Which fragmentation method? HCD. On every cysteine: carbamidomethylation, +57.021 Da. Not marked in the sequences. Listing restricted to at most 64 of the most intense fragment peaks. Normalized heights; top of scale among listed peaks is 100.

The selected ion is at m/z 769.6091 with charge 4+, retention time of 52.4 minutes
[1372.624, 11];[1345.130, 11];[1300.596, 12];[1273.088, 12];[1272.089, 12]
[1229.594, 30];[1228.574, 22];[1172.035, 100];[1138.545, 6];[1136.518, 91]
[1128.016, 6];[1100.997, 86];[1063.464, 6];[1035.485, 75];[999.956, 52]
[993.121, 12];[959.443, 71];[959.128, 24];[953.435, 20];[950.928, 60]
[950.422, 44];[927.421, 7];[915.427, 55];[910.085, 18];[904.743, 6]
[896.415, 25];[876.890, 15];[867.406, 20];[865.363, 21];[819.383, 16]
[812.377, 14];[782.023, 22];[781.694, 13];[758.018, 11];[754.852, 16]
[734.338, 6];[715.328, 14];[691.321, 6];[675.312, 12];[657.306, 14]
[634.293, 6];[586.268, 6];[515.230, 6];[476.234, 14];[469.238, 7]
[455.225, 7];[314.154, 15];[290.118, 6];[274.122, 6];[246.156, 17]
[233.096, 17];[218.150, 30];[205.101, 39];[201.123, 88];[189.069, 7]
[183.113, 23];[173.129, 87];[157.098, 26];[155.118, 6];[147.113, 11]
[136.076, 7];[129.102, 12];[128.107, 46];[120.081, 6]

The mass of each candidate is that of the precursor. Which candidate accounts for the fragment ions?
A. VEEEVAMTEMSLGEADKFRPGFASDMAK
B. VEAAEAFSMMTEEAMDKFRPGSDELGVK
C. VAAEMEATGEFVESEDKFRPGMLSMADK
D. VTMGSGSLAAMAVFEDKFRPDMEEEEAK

Answer: D (VTMGSGSLAAMAVFEDKFRPDMEEEEAK). Matched b and y ions: 5 for A, 3 for B, 1 for C and 26 for D.

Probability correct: 99%
Ion assignments:
1172.035  y20^2+
1136.518  y19^2+
201.123  b2
173.129  a2
1100.997  y18^2+
1035.485  y17^2+
950.928  y15^2+ 13C
915.427  y25^3+
999.956  y16^2+
950.422  y15^2+
205.101  int. TM-28
218.150  y2
896.415  y24^3+
183.113  b2-18
782.023  y20^3+ 13C
1228.574  y21^2+
865.363  y7
867.406  b24^3+
953.435  b26^3+
233.096  int. TM
819.383  y21^3+
754.852  y12^2+
876.890  y14^2+
314.154  b3-18
812.377  y13^2+
476.234  y4
781.694  y20^3+
1272.089  y22^2+
1300.596  b24^2+
129.102  y1-18
758.018  y19^3+
147.113  y1
1372.624  y25^2+
189.069  int. MG
120.081  imm. F
734.338  y18^3+
1128.016  y19-17^2+
290.118  int. TMG
515.230  b6-18
274.122  int. AAM